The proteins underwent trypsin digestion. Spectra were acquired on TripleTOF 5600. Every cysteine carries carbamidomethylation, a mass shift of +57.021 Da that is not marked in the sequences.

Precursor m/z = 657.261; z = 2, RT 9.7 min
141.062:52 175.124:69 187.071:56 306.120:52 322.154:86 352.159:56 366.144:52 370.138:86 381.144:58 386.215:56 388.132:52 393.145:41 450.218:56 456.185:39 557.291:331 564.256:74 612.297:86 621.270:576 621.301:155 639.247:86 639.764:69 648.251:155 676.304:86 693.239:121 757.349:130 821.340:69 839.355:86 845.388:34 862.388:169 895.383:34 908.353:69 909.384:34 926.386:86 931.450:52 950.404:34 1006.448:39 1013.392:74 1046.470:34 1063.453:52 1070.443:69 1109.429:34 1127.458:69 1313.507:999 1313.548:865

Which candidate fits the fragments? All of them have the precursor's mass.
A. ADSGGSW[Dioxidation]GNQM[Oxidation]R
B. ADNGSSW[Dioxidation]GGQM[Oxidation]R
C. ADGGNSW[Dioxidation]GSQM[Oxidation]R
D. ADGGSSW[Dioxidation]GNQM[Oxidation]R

D; ADGGSSW[Dioxidation]GNQM[Oxidation]R. b and y ions matched in the spectrum: 11 for A, 7 for B, 7 for C and 13 for D.

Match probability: 0.90
Fragment matches: 1313.507 p, 621.270 y5, 862.388 y7-CH4SO, 648.251 p-H2O(2+), 693.239 b7, 322.154 y2, 370.138 b5-H2O, 839.355 y6, 926.386 y7, 564.256 y4, 1013.392 y8, 1127.458 y10, 175.124 y1, 908.353 y7-H2O, 1070.443 y9, 386.215 y3-CH4SO, 187.071 b2, 450.218 y3, 388.132 b5, 1063.453 y10-CH4SO, 393.145 int SSW[Dioxidation], 909.384 y7-NH3, 1109.429 y10-H2O